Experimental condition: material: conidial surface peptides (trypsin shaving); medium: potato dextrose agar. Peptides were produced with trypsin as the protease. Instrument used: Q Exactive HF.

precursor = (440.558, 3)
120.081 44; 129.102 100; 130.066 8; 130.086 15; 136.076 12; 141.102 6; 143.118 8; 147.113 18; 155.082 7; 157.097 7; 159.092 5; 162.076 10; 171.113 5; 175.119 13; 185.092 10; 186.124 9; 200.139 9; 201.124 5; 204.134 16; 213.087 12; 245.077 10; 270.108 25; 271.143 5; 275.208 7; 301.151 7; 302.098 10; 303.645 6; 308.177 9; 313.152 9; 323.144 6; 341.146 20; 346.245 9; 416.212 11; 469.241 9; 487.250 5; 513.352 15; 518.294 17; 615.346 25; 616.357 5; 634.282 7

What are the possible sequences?
GKDEGFAPGDAKK (confident, 99%)

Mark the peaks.
Imm-F = 120.081, y1-H2O = 129.102, y1-NH3 = 130.086, y1 = 147.113, b2 = 186.124, internal PGD = 270.108, y2 = 275.208, b3 = 301.151, internal DEG = 302.098, y6(2+) = 308.177, internal APGD = 341.146, y3 = 346.245, internal PGDAK = 469.241, y5 = 518.294, y6 = 615.346, b6 = 634.282